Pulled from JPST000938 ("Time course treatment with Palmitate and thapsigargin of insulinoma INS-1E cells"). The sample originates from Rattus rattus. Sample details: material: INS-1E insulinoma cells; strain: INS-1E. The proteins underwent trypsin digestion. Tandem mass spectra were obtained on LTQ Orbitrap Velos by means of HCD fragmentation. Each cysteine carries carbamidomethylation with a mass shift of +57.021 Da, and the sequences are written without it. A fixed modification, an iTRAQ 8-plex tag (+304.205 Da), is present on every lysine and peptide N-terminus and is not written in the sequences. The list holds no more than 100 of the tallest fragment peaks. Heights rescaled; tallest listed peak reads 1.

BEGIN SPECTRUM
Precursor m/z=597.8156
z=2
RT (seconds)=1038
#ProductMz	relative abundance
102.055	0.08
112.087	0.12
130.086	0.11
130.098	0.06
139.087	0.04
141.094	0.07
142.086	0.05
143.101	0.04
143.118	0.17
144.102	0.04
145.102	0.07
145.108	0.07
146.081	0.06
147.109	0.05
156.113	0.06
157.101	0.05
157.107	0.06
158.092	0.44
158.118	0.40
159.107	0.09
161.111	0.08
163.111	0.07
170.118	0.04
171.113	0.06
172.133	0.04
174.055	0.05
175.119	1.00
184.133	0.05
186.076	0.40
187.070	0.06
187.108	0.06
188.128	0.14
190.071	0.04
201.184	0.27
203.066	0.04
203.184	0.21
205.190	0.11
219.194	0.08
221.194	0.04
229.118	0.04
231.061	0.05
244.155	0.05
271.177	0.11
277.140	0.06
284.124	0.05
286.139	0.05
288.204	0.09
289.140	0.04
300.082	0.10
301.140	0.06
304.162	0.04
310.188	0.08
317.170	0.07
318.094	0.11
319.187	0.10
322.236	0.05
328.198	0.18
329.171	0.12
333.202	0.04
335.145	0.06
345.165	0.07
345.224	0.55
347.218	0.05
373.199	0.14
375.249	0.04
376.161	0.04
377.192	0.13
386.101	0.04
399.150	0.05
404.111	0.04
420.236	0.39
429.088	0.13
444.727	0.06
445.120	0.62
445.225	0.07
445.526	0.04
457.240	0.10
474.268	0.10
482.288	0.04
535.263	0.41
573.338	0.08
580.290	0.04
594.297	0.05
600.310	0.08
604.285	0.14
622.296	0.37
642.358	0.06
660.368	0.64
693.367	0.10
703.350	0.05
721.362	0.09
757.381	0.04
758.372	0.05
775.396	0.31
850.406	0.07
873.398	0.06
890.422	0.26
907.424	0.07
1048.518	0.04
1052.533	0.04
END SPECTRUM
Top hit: DDSVEGLR
Certainty: very high, 99%
Chemical formula: C42[13C]7H83N14[15N]O19
Theoretical neutral mass: 1193.6195 Da
Matched intensity: 51%
Bonds covered: 7 of 7
Stretches of unproven order: none
Peak annotations:
- 102.06: Imm-E
- 112.09: Imm-R-NH3
- 143.12: internal-GL-CO
- 157.11: y1-H2O
- 158.09: y1-NH3
- 171.11: internal-GL
- 175.12: y1
- 187.07: internal-EG
- 187.11: internal-SV
- 203.07: internal-DS
- 229.12: y4-NH3++
- 271.18: y2-NH3
- 286.14: internal-VEG
- 288.20: y2
- 328.20: y3-NH3
- 345.22: y3
- 420.24: b1
- 457.24: y4-NH3
- 474.27: y4
- 535.26: b2
- 573.34: y5
- 594.30: a3
- 604.29: b3-H2O
- 622.30: b3
- 642.36: y6-H2O
- 660.37: y6
- 693.37: a4
- 703.35: b4-H2O
- 721.36: b4
- 757.38: y7-H2O
- 758.37: y7-NH3
- 775.40: y7
- 850.41: b5
- 907.42: b6